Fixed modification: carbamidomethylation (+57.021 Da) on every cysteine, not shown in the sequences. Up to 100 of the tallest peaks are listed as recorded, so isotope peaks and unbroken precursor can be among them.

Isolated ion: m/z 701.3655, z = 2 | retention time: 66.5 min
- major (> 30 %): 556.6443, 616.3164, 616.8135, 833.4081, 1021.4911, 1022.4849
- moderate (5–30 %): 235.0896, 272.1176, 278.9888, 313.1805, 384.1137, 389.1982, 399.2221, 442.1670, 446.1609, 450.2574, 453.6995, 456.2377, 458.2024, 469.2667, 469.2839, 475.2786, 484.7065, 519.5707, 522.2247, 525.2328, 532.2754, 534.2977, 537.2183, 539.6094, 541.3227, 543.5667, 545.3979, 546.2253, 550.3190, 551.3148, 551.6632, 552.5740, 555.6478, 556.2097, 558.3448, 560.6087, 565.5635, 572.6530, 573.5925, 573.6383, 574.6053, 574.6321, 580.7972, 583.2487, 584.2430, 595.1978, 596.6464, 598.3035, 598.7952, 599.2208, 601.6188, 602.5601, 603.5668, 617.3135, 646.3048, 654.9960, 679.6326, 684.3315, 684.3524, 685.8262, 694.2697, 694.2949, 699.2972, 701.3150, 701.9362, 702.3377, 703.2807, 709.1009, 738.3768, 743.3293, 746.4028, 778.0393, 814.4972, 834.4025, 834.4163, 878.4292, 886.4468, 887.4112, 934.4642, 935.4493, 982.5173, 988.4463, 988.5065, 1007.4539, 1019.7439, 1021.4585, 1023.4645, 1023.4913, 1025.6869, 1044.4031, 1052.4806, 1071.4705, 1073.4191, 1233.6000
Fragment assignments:
399.2221	internal PIST
475.2786	y4
551.3148	b6-18
616.3164	y11^2+
616.8135	y11^2+ M+1
617.3135	y11^2+ M+2
833.4081	y7
834.4163	y7 M+1
934.4642	y8
1021.4911	y9
Candidate peptides:
1. GLPISTPCTTINK - 0.90
Modifications: only the fixed ones; Formula: C60H104N16O20S; Calculated mass: 1400.7334 Da; Precursor mass error: -12.1 ppm; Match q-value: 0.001; Termini: one end was not made by the enzyme

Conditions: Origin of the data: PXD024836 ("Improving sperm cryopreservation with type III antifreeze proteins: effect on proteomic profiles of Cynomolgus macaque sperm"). Sample conditions: organism: Macaca fascicularis; material: sperm. Proteins were cut into peptides with trypsin. Tandem mass spectra were obtained on timsTOF Pro.